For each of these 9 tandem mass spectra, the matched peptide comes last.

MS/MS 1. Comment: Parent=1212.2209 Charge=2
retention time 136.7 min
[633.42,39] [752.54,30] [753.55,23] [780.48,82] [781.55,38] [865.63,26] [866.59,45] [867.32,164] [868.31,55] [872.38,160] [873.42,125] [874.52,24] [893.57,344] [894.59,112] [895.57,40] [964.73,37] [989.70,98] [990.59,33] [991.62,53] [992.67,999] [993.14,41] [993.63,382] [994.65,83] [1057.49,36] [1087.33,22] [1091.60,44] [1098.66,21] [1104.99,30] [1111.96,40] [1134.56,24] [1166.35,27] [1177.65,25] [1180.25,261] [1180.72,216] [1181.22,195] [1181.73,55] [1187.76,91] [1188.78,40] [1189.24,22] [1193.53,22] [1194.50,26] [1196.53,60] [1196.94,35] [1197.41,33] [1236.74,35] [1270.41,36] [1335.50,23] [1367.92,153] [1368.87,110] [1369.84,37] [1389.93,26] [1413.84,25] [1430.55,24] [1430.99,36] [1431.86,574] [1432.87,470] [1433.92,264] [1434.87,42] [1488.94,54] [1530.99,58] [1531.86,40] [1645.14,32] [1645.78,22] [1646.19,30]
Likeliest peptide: (itraq8)-GISAFLVPM(ox)PTPGLTLGK(itraq8)
Conf.: strong
Alternative assignments: none
Precursor neutral mass: 2422.427 Da
Fragment annotation: 633.42 -> b4; 752.54 -> a5; 780.48 -> b5; 781.55 -> b5 13C; 865.63 -> a6; 893.57 -> b6; 894.59 -> b6 13C; 964.73 -> a7; 989.70 -> y7; 990.59 -> y7 13C; 992.67 -> b7; 1187.76 -> y9; 1188.78 -> y9 13C; 1236.74 -> b9; 1413.84 -> y11-18; 1431.86 -> y11; 1432.87 -> y11 13C; 1434.87 -> b11; 1530.99 -> y12; 1531.86 -> b12

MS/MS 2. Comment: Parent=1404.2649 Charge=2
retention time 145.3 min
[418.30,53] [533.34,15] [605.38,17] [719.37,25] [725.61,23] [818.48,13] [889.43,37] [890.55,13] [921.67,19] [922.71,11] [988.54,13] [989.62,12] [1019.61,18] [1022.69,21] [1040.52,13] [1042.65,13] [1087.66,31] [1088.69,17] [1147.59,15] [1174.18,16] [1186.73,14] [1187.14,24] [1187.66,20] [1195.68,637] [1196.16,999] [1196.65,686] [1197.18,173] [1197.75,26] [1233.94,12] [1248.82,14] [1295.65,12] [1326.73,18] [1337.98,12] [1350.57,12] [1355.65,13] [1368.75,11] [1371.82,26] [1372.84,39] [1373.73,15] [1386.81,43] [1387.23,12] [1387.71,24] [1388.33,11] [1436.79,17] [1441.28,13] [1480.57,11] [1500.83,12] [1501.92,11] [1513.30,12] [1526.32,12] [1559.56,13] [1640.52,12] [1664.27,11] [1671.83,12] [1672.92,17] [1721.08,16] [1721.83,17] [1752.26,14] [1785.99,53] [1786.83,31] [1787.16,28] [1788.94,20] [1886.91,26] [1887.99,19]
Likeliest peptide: (itraq8)-LPPLPVTPGMEGAGVVVAVGEGVSDR
Conf.: very strong
Alternative assignments: none
Precursor neutral mass: 2806.515 Da
Fragment annotation: 418.30 -> b1; 533.34 -> y5; 719.37 -> y7; 725.61 -> b4; 818.48 -> y8; 889.43 -> y9; 890.55 -> y9 13C; 988.54 -> y10; 1022.69 -> b7; 1087.66 -> y11; 1088.69 -> y11 13C; 1186.73 -> y12; 1195.68 -> y25^2+; 1371.82 -> y15; 1785.99 -> y19; 1786.83 -> y19 13C; 1886.91 -> y20; 1887.99 -> y20 13C

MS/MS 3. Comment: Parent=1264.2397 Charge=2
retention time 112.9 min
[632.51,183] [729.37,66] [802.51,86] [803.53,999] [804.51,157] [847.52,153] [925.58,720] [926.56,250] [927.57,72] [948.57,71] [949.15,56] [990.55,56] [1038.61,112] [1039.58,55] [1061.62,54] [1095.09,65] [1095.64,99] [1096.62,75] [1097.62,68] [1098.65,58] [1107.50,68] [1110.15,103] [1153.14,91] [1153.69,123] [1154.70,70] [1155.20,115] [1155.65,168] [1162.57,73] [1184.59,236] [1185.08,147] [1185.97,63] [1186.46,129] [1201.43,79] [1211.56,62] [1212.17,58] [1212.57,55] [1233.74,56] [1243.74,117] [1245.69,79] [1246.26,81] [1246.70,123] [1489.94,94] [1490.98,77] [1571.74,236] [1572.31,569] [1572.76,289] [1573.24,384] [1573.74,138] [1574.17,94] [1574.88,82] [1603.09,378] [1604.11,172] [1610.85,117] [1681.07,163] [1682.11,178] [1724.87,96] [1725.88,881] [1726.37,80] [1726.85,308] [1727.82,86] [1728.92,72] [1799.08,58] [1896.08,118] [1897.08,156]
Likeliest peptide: (itraq8)-VLDSGAPIK(itraq8)IPVGPETLGR
Conf.: strong
Alternative assignments: none
Precursor neutral mass: 2526.465 Da
Fragment annotation: 632.51 -> b3; 729.37 -> y7; 847.52 -> b6; 925.58 -> y9; 948.57 -> y16^2+; 1038.61 -> y10; 1489.94 -> b9; 1490.98 -> b9 13C; 1603.09 -> b10; 1604.11 -> b10 13C; 1681.07 -> y13; 1799.08 -> b12; 1896.08 -> y16; 1897.08 -> y16 13C

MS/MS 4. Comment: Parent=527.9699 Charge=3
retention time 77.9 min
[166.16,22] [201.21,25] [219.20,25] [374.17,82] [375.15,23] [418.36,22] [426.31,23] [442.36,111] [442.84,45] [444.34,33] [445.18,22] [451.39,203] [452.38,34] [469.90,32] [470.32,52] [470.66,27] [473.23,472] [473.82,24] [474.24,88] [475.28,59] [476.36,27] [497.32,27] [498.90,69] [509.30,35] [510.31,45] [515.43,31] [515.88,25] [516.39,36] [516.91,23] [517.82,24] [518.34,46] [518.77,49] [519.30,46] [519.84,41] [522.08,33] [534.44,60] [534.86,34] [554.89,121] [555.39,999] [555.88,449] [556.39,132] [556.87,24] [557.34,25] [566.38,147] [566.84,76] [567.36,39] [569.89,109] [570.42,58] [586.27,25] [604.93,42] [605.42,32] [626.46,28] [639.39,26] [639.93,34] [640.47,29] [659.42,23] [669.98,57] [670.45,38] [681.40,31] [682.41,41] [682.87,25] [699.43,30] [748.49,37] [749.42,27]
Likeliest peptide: (ac)-MEAVPEK(itraq8)K(itraq8)
Conf.: very strong
Alternative assignments: none
Precursor neutral mass: 1580.888 Da
Fragment annotation: 374.17 -> b3; 375.15 -> b3 13C; 442.36 -> y2^2+; 451.39 -> y1; 452.38 -> y1 13C; 473.23 -> b4; 555.39 -> y4^2+; 566.38 -> b7^2+; 604.93 -> y5^2+; 640.47 -> y6^2+

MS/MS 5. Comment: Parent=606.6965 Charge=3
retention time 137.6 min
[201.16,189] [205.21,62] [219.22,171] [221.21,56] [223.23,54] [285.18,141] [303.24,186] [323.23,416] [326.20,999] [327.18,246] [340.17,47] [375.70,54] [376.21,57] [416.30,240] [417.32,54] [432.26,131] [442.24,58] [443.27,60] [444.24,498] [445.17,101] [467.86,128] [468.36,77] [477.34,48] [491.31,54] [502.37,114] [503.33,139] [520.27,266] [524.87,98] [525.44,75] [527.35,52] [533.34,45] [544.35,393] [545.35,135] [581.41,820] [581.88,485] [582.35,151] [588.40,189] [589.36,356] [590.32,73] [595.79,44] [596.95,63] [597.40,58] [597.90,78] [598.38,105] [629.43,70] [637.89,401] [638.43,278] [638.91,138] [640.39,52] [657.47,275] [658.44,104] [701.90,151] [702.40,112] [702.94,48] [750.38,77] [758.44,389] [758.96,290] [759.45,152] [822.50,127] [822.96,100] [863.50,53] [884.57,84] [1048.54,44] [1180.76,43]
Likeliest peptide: (itraq8)-AGVM(ox)ALANLLQIQR
Conf.: strong
Alternative assignments: none
Precursor neutral mass: 1817.068 Da
Fragment annotation: 285.18 -> y2-18; 303.24 -> y2; 376.21 -> b1; 416.30 -> y3; 417.32 -> y3 13C; 467.86 -> b7^2+; 524.87 -> b8^2+; 527.35 -> y4-17; 544.35 -> y4; 545.35 -> y4 13C; 581.41 -> b9^2+; 637.89 -> b10^2+; 640.39 -> y5-17; 657.47 -> y5; 658.44 -> y5 13C; 701.90 -> b11^2+; 750.38 -> b5; 758.44 -> b12^2+; 822.50 -> b13^2+; 863.50 -> b6; 884.57 -> y7; 1048.54 -> b8

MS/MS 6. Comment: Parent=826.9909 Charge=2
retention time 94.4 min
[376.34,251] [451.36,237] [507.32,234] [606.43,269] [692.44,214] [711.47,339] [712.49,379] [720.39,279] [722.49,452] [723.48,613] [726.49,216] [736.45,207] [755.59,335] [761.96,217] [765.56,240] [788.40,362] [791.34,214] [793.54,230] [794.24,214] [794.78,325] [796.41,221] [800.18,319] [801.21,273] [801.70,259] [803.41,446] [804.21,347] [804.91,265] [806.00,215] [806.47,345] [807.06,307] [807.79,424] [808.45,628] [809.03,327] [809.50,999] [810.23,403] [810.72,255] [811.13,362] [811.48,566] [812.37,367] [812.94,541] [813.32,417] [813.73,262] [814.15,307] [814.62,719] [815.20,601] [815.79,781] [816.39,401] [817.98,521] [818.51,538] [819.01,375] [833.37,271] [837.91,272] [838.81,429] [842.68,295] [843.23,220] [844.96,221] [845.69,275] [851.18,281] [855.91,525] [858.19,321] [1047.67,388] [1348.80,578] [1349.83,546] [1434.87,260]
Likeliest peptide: (itraq8)-AMVNLQIQK(itraq8)
Conf.: strong
Alternative assignments: none
Precursor neutral mass: 1651.967 Da
Fragment annotation: 376.34 -> b1; 451.36 -> y1; 507.32 -> b2; 606.43 -> b3; 692.44 -> y3; 720.39 -> b4; 817.98 -> parent-18^2+; 833.37 -> b5; 1047.67 -> y6

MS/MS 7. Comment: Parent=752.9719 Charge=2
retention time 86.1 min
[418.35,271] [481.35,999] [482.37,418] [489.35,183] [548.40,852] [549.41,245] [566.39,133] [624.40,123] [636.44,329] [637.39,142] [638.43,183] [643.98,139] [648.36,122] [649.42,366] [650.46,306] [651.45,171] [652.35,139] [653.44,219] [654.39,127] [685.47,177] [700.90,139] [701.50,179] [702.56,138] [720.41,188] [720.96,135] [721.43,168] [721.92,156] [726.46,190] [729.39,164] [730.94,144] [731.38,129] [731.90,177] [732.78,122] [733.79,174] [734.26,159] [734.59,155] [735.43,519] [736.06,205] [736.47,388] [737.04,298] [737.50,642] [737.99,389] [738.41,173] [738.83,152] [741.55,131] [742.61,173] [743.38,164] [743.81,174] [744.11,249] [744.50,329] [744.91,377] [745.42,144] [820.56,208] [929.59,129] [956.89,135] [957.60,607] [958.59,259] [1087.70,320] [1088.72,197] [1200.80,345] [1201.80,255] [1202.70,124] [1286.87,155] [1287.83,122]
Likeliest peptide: (itraq8)-LAFIAHPK(itraq8)
Conf.: strong
Alternative assignments: none
Precursor neutral mass: 1503.929 Da
Fragment annotation: 418.35 -> b1; 489.35 -> b2; 548.40 -> y2; 549.41 -> y2 13C; 636.44 -> b3; 637.39 -> b3 13C; 685.47 -> y3; 744.11 -> parent-18^2+; 820.56 -> b5; 929.59 -> a6; 957.60 -> b6; 958.59 -> b6 13C; 1087.70 -> y7; 1088.72 -> y7 13C

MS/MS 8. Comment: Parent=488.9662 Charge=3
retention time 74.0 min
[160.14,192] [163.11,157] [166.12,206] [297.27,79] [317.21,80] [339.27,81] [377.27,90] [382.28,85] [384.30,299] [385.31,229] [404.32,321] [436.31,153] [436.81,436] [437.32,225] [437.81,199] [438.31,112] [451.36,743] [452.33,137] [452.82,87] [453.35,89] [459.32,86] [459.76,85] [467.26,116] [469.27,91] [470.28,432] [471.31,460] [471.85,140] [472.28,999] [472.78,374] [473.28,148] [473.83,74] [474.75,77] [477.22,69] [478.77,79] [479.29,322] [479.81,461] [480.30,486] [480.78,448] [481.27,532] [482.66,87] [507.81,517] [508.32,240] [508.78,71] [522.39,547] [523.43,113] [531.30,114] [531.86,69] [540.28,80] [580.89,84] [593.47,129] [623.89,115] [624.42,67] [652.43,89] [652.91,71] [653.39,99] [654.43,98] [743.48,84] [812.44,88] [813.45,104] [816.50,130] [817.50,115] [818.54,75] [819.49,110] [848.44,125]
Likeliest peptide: (itraq8)-VPIEEAAK(itraq8)
Conf.: strong
Alternative assignments: none
Precursor neutral mass: 1463.877 Da
Fragment annotation: 297.27 -> y3^2+; 404.32 -> b1; 436.81 -> b5^2+; 451.36 -> y1; 452.33 -> y1 13C; 472.28 -> b6^2+; 507.81 -> b7^2+; 522.39 -> y2; 523.43 -> y2 13C; 531.30 -> y7^2+; 593.47 -> y3; 743.48 -> b4

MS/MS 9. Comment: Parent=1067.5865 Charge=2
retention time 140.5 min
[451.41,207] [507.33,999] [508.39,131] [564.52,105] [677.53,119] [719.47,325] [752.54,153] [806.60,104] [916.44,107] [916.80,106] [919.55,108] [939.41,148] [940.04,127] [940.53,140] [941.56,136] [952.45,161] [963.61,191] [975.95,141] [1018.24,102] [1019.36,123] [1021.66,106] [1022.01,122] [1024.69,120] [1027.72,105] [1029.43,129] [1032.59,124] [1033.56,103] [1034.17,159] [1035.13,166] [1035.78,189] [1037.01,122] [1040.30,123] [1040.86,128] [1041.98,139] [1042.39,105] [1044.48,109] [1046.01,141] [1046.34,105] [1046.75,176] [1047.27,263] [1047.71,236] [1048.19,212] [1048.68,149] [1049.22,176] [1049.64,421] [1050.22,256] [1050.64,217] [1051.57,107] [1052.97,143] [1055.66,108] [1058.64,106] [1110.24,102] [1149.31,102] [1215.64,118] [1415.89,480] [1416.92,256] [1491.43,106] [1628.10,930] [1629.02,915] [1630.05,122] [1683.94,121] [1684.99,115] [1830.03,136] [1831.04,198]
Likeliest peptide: (itraq8)-SDPDGYEFLEILK(itraq8)
Conf.: very strong
Alternative assignments: none
Precursor neutral mass: 2133.158 Da
Fragment annotation: 451.41 -> y1; 507.33 -> b2; 508.39 -> b2 13C; 564.52 -> y2; 677.53 -> y3; 719.47 -> b4; 806.60 -> y4; 919.55 -> y5; 939.41 -> b6; 1049.64 -> y6-17; 1058.64 -> parent-18^2+; 1215.64 -> b8; 1415.89 -> y9; 1416.92 -> y9 13C; 1628.10 -> y11; 1629.02 -> y11 13C; 1683.94 -> b12; 1684.99 -> b12 13C

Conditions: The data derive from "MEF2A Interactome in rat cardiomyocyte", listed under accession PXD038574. The sample was prepared from Rattus norvegicus. Conditions of this sample: strain: Sprague Dawley; material: primary neonatal cardiomyocytes; treatment: anti-Flag immunoprecipitation; medium: DMEM/F12 with 10% fetal bovine serum; mixed conditions: 3 Flag-MEF2A transfected and 3 non-transfected control IPs. The digest was prepared with trypsin. Fragmentation by CID; spectra measured on Orbitrap Fusion. MS2 resolution: low (0.5 m/z tolerance).